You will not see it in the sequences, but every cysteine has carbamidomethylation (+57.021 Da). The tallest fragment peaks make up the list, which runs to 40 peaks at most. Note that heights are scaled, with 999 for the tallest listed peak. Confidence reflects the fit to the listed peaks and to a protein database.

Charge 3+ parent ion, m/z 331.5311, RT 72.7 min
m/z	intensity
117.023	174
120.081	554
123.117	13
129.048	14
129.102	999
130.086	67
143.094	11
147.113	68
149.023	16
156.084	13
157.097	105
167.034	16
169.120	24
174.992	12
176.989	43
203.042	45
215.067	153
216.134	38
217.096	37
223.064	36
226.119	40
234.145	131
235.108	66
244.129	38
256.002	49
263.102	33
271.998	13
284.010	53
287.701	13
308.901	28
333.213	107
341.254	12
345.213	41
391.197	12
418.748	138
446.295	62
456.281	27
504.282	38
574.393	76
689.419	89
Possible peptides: {"GVFDKIVSK": 0.99}
PTMs: none
Elemental formula: C46H77N11O13
Error: +1.2 ppm
Explained intensity: 77%
Bonds covered: 7 of 8
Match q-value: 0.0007
Protein: Secretogranin-3 (Scg3, P47867)
Position in protein: 169-177
Residues whose order the peaks leave open: G1-V2
Fragment annotation:
147.113 y1
234.145 y2
333.213 y3
446.295 y4
574.393 y5
287.701 y5 2+
689.419 y6
345.213 y6 2+
418.748 y7 2+
157.097 b2
130.086 y1-NH3
216.134 y2-H2O
129.102 a2
235.108 int FD-CO
244.129 int DK
263.102 int FD
341.254 int KIV
391.197 int FDK
456.281 int DKIV
504.282 int FDKI
120.081 immonium F

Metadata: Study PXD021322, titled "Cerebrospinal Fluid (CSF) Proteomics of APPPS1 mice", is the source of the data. Sample from Mus musculus. The study explores proteome changes in the cerebrospinal fluid of APPPS1 transgenic mice, a model of β-amyloidosis, across age and disease. The aim is to relate cerebrospinal fluid protein changes to disease-state microglia signatures. Experimental condition: material: cerebrospinal fluid; time: adult. Digestion of the proteins employed trypsin. MS/MS on Q Exactive, fragmentation by HCD.